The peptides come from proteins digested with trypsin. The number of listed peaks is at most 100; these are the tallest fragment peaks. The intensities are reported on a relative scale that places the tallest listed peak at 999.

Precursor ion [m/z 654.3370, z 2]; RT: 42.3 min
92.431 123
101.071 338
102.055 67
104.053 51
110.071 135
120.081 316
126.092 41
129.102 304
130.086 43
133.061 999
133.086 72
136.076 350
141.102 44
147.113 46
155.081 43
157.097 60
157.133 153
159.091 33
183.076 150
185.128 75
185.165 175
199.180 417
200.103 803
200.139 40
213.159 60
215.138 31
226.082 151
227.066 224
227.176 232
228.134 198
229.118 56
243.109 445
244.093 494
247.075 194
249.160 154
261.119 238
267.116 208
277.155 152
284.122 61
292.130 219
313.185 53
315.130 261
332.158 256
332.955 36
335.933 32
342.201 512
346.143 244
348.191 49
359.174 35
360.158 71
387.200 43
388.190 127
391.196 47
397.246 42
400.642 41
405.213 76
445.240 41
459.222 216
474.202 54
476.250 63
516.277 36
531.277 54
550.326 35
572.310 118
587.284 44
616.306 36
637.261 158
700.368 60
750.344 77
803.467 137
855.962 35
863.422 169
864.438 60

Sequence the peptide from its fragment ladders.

The precursor is at m/z 654.3370, its charge is 2+, and its neutral mass is 1306.659 Da.

y fragments, read from the C-terminus, starting with one water and one proton (19.018):
y1 133.061: +114.043 = N
y2 261.119: +128.058 = Q
y3 332.158: +71.039 = A
y4 445.240: +113.082 = L/I
Subtract the last y ion from the whole peptide (MH+): 862.43 = a gap of unknown composition

The b series goes from the N-terminus, and its starting value is a proton (1.007):
b2 227.176: +226.169 = possibly L/I + L/I
b3 342.201: +115.025 = D
b5 572.310: +230.109 = a gap that fits E + T, or M + V (order open)
b6 700.368: +128.058 = Q

Between the cleavages of b 700.368 and y 445.240, by the precursor mass: 163.07 = Y

Sequence with mass gaps: (226.169 Da)D(230.109 Da)QYLAQN. Leu and Ile weigh the same, so both are written L.

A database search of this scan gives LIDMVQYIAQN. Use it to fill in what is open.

226.169 Da is LI, whose residues add up to 226.168.
230.109 Da is MV, whose residues add up to 230.109.
Whole peptide: calculated 1306.659 Da, measured 1306.659.

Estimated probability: 99%
Peak identities:
101.071 imm Q
104.053 imm M
133.061 y1
136.076 imm Y
199.180 a2
227.176 b2
243.109 y2-H2O
244.093 y2-NH3
261.119 y2
313.185 internal IAQ
315.130 y3-NH3
332.158 y3
342.201 b3
346.143 internal DMV
348.191 internal YIA
359.174 internal MVQ
360.158 internal IDM
391.196 internal VQY
405.213 internal QYI
445.240 y4
459.222 internal IDMV
474.202 internal DMVQ
476.250 internal QYIA
572.310 b5
700.368 b6